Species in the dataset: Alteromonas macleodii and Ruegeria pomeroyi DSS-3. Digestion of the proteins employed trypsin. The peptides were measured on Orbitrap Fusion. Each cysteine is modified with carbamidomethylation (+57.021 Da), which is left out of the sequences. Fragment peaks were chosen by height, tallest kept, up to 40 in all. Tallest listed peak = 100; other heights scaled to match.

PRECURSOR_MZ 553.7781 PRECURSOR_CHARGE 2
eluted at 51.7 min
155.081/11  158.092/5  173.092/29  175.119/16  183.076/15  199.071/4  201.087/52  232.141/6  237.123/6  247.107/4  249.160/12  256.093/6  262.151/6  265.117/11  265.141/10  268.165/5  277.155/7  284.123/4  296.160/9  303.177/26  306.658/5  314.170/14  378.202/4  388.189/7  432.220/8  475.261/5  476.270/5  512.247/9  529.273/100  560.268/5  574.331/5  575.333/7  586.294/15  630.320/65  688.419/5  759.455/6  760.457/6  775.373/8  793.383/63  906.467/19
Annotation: 158.092 [y1-NH3]; 173.092 [a2]; 175.119 [y1]; 183.076 [b2-H2O]; 201.087 [b2]; 237.123 [int YT-CO]; 247.107 [int YT-H2O]; 249.160 [int LY-CO]; 265.117 [int YT]; 265.141 [y5(2+)]; 277.155 [int LY]; 284.123 [int PEG]; 296.160 [b3-H2O]; 303.177 [y3]; 306.658 [y6-H2O(2+)]; 314.170 [b3]; 378.202 [int LYT]; 388.189 [y7-H2O(2+)]; 432.220 [y4]; 512.247 [y5-NH3]; 529.273 [y5]; 560.268 [b5-H2O]; 630.320 [y6]; 775.373 [y7-H2O]; 793.383 [y7]; 906.467 [y8]
Shortlist: {"EALYTPEGAR": 0.99}
Theoretical neutral mass: 1105.5404 Da | From protein: Aminomethyl transferase family protein (SPO0635, Q5LVR5) | Position in protein: 763-772 | Species: Ruegeria pomeroyi | Observed mass: 1105.542 Da